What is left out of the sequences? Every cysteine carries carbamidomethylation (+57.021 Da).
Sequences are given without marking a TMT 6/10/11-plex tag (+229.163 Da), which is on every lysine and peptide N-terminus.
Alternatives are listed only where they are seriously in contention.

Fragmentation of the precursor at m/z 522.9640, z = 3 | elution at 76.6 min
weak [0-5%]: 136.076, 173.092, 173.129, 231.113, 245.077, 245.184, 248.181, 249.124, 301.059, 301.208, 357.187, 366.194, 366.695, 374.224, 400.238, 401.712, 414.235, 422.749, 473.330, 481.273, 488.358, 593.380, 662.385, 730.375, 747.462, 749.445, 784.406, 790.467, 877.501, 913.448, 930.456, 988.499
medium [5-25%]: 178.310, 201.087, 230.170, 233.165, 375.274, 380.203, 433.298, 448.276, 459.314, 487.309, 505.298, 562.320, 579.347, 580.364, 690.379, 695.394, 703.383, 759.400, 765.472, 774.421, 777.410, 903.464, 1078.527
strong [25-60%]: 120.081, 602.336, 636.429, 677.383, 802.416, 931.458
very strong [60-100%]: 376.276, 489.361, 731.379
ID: SGLDEAEFLK (confident)
Calculated monoisotopic mass: 1565.8707 Da | Share of listed intensity explained: 72% | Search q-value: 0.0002 | Precursor neutral mass: 1565.870 Da | Order not fixed by the main ion series: S1-G2
Annotated peaks: y(1) +K at 376.276, y(2) +L at 489.361, y(2)^2+ at 245.184, y(3) +F at 636.429, y(4) +E at 765.472, b(2) +SG at 374.224, b(3) +L at 487.309, b(4) +D at 602.336, b(5) +E at 731.379, b(6) +A at 802.416, b(7) +E at 931.458, b(8) +F at 1078.527, y(4)-H2O at 747.462, b(6)-H2O at 784.406, b(7)-H2O at 913.448, a(3) at 459.314, a(5) at 703.383, a(6) at 774.421, a(7) at 903.464, int. EA-CO at 173.092, int. EA at 201.087, int. DE at 245.077, immonium F at 120.081, intact tag at 230.170

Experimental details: The sample was obtained from Arabidopsis thaliana. Digestion was done with trypsin. These are HCD spectra acquired on Orbitrap Fusion Lumos.